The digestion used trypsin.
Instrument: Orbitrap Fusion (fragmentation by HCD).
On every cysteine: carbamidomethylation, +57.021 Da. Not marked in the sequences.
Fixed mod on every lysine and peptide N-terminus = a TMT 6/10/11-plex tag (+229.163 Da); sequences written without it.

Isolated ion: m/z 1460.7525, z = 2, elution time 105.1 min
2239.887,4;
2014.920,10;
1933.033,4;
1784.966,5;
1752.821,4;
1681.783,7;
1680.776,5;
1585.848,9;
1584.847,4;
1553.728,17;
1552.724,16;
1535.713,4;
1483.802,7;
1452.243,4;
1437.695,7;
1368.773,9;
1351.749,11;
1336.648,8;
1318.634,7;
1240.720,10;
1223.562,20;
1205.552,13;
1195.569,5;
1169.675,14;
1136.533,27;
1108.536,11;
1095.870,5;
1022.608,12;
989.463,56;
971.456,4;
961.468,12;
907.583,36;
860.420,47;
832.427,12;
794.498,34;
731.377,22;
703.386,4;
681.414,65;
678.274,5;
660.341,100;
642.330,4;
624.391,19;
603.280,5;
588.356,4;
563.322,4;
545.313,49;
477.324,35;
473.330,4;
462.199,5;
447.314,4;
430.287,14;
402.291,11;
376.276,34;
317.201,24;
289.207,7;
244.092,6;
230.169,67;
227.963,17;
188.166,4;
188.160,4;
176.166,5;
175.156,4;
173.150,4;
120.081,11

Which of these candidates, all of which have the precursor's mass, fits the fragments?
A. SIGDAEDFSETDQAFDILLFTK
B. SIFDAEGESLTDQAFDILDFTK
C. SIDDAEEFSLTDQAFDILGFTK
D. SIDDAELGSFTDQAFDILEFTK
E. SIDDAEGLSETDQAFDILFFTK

Candidate C. The number of matched b and y ions is 5 for A, 5 for B, 26 for C, 9 for D and 9 for E.

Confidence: high
Fragment assignments: immonium F (120.081), tag ion (230.169), internal-DQ (244.092), a1 (289.207), b1 (317.201), y1 (376.276), a2 (402.291), b2 (430.287), internal-DQAF (462.199), y2 (477.324), b3 (545.313), y3 (624.391), b4-H2O (642.330), b4 (660.341), y4 (681.414), a5 (703.386), b5 (731.377), y5 (794.498), a6 (832.427), b6 (860.420), y6 (907.583), a7 (961.468), b7-H2O (971.456), b7 (989.463), y7 (1022.608), a8 (1108.536), b8 (1136.533), y8 (1169.675), a9 (1195.569), b9-H2O (1205.552), b9 (1223.562), y9 (1240.720), b10-H2O (1318.634), b10 (1336.648), y10-NH3 (1351.749), y10 (1368.773), b11 (1437.695), parent-NH3^2 (1452.243), y11 (1483.802), b12 (1552.724), b12 13C (1553.728), y12 (1584.847), b13 (1680.776), b13 13C (1681.783), y14 (1784.966)